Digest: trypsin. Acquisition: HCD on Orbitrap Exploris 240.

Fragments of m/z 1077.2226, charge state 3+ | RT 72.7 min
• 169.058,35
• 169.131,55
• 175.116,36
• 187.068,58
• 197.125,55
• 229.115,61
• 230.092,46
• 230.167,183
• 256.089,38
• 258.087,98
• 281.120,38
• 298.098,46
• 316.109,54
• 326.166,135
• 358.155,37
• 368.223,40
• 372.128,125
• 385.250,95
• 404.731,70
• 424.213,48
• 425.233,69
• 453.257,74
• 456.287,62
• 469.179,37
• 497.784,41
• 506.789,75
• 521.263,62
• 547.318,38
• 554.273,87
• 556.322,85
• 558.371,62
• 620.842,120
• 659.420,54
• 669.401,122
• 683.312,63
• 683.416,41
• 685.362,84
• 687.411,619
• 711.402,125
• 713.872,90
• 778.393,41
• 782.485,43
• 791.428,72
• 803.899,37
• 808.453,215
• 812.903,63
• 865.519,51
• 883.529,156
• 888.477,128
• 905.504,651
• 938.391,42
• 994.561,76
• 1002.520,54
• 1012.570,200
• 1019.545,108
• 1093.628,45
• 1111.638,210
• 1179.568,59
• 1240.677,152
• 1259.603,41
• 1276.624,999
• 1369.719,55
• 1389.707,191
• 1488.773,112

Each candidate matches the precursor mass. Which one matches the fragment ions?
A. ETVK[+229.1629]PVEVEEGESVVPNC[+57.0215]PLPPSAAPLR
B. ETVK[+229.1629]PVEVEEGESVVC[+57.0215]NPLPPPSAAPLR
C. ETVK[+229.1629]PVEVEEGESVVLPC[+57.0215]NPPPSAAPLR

ETVK[+229.1629]PVEVEEGESVVLPC[+57.0215]NPPPSAAPLR, listed as C. Number of matched b and y ions: 20 for A, 22 for B and 24 for C.

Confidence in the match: confident, 98%
Fragment matches: 1276.624 (y12) | 905.504 (y9) | 687.411 (b4) | 808.453 (y8) | 1111.638 (b8) | 1012.570 (b7) | 1389.707 (y13) | 230.167 (whole tag) | 883.529 (b6) | 1240.677 (b9) | 326.166 (int PVE) | 888.477 (y9-NH3) | 711.402 (y7) | 372.128 (int PC[+57.0215]N) | 669.401 (b4-H2O) | 620.842 (b9 2+) | 1488.773 (y14) | 1019.545 (y10) | 258.087 (int PC[+57.0215]) | 385.250 (y3) | 713.872 (b11 2+) | 554.273 (int PVEVE) | 556.322 (b8 2+) | 685.362 (b10 2+) | 994.561 (b7-H2O) | 506.789 (b7 2+) | 453.257 (y9 2+) | 791.428 (y8-NH3) | 404.731 (y8 2+) | 425.233 (int PVEV) | 683.312 (int PVEVEE) | 812.903 (b13-H2O 2+) | 456.287 (y4) | 558.371 (int TVK[+229.1629]) | 521.263 (int PPPSAA) | 229.115 (int VE) | 1179.568 (y11) | 187.068 (int EG) | 169.131 (int PV-CO) | 197.125 (int PV) | 1369.719 (b10) | 316.109 (int EEG) | 659.420 (a4) | 1002.520 (y10-NH3) | 865.519 (b6-H2O) | 424.213 (int PPSAA) | 298.098 (int EEG-H2O) | 230.092 (int PC[+57.0215]-CO) | 1093.628 (b8-H2O) | 497.784 (b7-H2O 2+) | 778.393 (b12 2+) | 1259.603 (y12-NH3) | 683.416 (int K[+229.1629]PVE) | 368.223 (y3-NH3) | 547.318 (b8-H2O 2+) | 469.179 (int PC[+57.0215]NP) | 358.155 (int EVE) | 175.116 (y1) | 169.058 (int EG-H2O)